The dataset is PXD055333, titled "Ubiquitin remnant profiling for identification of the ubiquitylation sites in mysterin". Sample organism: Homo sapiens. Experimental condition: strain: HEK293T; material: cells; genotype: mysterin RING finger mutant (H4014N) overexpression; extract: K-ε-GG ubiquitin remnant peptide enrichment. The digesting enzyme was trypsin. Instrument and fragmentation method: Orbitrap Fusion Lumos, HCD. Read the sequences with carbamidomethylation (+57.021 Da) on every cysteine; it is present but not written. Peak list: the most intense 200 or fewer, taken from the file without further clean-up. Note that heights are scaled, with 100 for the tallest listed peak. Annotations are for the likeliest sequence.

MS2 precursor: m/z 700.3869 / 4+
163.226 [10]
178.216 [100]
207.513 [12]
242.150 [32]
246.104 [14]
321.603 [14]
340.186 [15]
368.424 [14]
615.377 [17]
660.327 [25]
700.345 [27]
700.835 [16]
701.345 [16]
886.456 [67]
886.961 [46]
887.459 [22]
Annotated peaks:
| m/z | ion |
|---|---|
| 886.456 | y15++ |
| 886.961 | y15++ iso1 |
| 242.150 | b2 |
| 660.327 | y11++ |
| 887.459 | y15++ iso2 |
| 340.186 | int(PEL) |
Candidate: LQLLGFLK[GG]PELLGSEFTHLEFPR (0.60)